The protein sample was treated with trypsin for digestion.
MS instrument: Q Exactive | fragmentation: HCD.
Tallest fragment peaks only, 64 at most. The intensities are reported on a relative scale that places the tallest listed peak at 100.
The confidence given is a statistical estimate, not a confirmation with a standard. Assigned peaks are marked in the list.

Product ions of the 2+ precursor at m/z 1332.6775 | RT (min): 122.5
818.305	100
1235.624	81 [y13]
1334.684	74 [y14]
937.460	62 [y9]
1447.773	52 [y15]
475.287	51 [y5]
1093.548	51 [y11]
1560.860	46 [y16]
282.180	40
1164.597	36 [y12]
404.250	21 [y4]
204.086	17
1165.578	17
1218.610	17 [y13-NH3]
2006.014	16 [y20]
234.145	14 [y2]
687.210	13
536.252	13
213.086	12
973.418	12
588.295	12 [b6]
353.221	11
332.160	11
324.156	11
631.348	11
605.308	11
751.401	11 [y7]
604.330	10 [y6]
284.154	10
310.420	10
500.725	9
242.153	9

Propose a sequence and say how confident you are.
1) ITGTSQADC[Carbamidomethyl]AVLIVAAGVGEFEAGISK, 99%